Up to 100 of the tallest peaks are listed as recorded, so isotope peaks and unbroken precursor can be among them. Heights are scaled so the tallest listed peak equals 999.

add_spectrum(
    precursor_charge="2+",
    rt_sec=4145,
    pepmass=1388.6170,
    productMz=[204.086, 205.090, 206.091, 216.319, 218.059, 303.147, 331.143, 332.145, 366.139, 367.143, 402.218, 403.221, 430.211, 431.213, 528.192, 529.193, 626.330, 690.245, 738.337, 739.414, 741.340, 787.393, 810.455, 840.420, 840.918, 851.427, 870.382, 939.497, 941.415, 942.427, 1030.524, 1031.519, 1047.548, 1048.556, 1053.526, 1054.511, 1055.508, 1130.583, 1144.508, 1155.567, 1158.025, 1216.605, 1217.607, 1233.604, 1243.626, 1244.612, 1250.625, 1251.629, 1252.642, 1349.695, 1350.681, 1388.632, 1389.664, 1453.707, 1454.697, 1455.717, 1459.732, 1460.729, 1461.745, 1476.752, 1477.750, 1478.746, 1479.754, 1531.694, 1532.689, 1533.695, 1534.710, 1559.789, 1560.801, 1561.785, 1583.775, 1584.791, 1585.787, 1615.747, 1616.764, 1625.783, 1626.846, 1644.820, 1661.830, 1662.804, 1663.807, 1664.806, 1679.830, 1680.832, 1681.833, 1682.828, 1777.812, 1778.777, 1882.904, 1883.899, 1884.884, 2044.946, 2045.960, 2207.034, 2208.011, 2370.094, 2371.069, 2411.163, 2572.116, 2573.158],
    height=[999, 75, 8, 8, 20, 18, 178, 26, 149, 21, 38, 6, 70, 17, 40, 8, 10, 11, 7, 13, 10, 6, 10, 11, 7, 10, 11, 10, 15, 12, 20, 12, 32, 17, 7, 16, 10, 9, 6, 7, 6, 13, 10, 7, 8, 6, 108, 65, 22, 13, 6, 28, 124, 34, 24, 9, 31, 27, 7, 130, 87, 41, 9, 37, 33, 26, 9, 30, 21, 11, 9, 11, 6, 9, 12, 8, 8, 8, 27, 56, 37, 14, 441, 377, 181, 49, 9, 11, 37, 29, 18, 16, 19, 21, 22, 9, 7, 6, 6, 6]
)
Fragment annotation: y9 = 1047.548, b2 +C(cam)G = 218.059, b3 +L = 331.143, b4 +V = 430.211, b6 +PV = 626.330, b7 +L = 739.414, b8 +A = 810.455, b11 +ENY = 1216.605, y9-17 = 1030.524, a3 = 303.147, a4 = 402.218, oxonium HexNAc = 204.086, oxonium HexHexNAc = 366.139, oxonium Hex2HexNAc = 528.192, Y1^2 = 840.420, Y0 = 1476.752, Y1 = 1679.830, Y2 = 1882.904, Y3 = 2044.946, Y4 = 2207.034, oxonium HexNAc iso1 = 205.090, oxonium HexNAc iso2 = 206.091, b3 iso1 = 332.145, oxonium HexHexNAc iso1 = 367.143, a4 iso1 = 403.221, b4 iso1 = 431.213, oxonium Hex2HexNAc iso1 = 529.193, Y1^2 iso1 = 840.918, y9-17 iso1 = 1031.519, y9 iso1 = 1048.556, b11 iso1 = 1217.607, Y0 iso1 = 1477.750, Y0 iso2 = 1478.746, Y0 iso3 = 1479.754, Y1 iso1 = 1680.832, Y1 iso2 = 1681.833, Y1 iso3 = 1682.828, Y2 iso1 = 1883.899, Y3 iso1 = 2045.960
Match: C(cam)GLVPVLAENYN(HexNAc4Hex3)K via the M+1 peak (90%)
Formula: C115H187N21O55S; Calculated monoisotopic mass: 2774.2202 Da; Protein match: Serotransferrin (TF, P02787); Position in protein: 421-433; Species: Homo sapiens; Order taken from the database: C1-G2, P5-V6, E9-Y11, N12-K13

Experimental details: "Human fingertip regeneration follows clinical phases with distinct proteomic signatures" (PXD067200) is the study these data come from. organism=Homo sapiens. The sample: material: wound fluid; clinical group: fingertip amputation wound; treatment: silicone finger cap. Proteins were proteolysed with trypsin. Acquisition instrument: Q Exactive HF.